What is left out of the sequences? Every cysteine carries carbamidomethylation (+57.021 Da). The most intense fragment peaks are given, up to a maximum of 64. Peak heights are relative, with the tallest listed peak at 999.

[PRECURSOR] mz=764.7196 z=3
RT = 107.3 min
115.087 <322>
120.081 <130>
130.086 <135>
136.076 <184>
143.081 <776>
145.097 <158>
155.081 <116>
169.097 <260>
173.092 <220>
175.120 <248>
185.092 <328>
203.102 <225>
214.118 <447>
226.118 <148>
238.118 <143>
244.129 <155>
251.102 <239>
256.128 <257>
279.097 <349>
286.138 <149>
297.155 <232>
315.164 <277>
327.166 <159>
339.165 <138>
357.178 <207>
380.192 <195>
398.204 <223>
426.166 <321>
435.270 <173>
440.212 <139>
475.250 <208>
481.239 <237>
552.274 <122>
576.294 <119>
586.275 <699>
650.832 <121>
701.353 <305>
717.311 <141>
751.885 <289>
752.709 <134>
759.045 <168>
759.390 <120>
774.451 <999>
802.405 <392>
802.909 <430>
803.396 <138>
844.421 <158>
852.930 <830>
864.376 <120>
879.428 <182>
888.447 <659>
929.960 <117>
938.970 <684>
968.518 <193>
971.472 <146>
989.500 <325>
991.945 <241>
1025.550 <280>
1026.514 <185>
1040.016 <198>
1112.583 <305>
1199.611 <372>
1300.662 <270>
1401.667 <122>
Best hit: AAATTTATTTTTSSGGHPLEFLR
Confidence: near certain, 99%
Elemental formula: C97H158N28O36; Monoisotopic mass: 2291.1394 Da; Share of listed intensity explained: 66%; Backbone bonds with an ion: 17 of 22; From protein: UV excision repair protein RAD23 homolog B (RAD23B, P54727); Order not shown by the fragments: G16-H17, P18-E20, F21-L22
Identified fragments:
mz,ion
175.120,y1
435.270,y3
774.451,y6
968.518,y8
1025.550,y9
1112.583,y10
1199.611,y11
1300.662,y12
650.832,y12++
701.353,y13++
751.885,y14++
802.405,y15++
852.930,y16++
888.447,y17++
938.970,y18++
989.500,y19++
1040.016,y20++
143.081,b2
214.118,b3
315.164,b4
844.421,y16-NH3++
929.960,y18-H2O++
297.155,b4-H2O
398.204,b5-H2O
115.087,a2
759.045,prec-NH3+++
145.097,int(AT-CO)
155.081,int(AT-H2O)
173.092,int(AT)
185.092,int(TT-H2O)
203.102,int(TT)
226.118,int(AAT-H2O)
244.129,int(AAT)
120.081,F immonium
802.909,y15++ isotope

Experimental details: The sample was obtained from Homo sapiens. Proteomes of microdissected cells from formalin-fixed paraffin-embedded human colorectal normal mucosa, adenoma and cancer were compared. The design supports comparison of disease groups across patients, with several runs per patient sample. Sample details: material: colorectal tissue, microdissected cells (FFPE); clinical group: normal mucosa. Fragmentation type: HCD.